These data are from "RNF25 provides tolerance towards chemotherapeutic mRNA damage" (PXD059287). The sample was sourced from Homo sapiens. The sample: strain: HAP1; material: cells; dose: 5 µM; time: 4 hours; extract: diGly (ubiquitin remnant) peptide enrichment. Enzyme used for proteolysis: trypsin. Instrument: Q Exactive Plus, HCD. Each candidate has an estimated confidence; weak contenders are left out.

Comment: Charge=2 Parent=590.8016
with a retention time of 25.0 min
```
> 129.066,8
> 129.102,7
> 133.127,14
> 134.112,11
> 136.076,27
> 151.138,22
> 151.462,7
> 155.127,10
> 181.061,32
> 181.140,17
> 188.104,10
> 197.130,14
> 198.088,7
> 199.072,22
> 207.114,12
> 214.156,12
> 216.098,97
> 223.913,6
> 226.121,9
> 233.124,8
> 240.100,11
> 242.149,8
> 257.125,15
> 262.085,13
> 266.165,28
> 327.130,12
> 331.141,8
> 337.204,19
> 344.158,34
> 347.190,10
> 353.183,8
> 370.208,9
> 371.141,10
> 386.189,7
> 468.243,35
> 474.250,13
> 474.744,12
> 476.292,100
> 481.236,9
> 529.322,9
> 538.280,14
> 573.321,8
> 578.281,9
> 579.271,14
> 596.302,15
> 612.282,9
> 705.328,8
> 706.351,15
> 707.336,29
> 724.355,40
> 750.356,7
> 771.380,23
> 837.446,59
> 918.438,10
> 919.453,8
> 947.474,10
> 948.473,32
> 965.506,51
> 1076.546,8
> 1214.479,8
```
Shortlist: {"SQQIQQMADK[Label:2H(4)]": 0.99}
Modifications: a SILAC label on K10
Elemental formula: C47H77[2H]4N15O18S
Precursor mass error: +2.6 ppm
Share of listed intensity explained: 60%
Bond coverage: 8 of 9
Protein match: Isoform 4 of Citron Rho-interacting kinase (CIT, O14578-4)
Location: 725-734
Protein's organism: Homo sapiens
Fragment assignments: 151.138: y(1), 266.165: y(2), 337.204: y(3), 468.243: y(4), 596.302: y(5), 724.355: y(6), 837.446: y(7), 965.506: y(8), 216.098: b(2), 344.158: b(3), 133.127: y(1)-H2O, 134.112: y(1)-NH3, 579.271: y(5)-NH3, 706.351: y(6)-H2O, 707.336: y(6)-NH3, 948.473: y(8)-NH3, 474.250: y(8)-H2O++, 474.744: y(8)-NH3++, 1076.546: y(9)-NH3, 538.280: y(9)-H2O++, 198.088: b(2)-H2O, 199.072: b(2)-NH3, 327.130: b(3)-NH3, 188.104: a(2), 214.156: internal-QI-CO, 242.149: internal-QI, 257.125: internal-QQ, 370.208: internal-QQI